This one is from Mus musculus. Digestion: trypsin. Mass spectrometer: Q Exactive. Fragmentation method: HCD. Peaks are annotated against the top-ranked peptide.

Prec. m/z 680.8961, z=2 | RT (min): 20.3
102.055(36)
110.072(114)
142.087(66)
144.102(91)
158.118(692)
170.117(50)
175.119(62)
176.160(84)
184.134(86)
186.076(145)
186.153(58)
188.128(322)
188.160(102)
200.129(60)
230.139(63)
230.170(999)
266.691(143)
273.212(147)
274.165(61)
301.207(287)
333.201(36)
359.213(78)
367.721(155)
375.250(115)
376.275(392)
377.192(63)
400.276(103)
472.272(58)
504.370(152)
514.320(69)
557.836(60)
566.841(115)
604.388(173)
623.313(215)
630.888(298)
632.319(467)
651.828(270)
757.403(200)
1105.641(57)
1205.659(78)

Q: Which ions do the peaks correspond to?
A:
| m/z | ion |
|---|---|
| 376.275 | y1 |
| 604.388 | y2 |
| 301.207 | b1 |
| 400.276 | b2 |
| 514.320 | b3 |
| 757.403 | b5 |
| 273.212 | a1 |
| 230.170 | intact tag |

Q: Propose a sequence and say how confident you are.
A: (+229.16)-AVNQDK(+100.02)K(+229.16)
How sure: high

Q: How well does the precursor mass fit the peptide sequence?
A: Since the calculated m/z is 680.8955, the error works out to +0.9 ppm.

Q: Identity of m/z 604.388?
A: m/z 604.388 is assigned as y2, that is, the last 2 residues (KK), charge 1+.

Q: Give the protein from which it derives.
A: Sarcoplasmic/endoplasmic reticulum calcium ATPase 1 (Atp2a1, Q8R429), residues 199 to 205 (other genes whose proteins hold it: 2).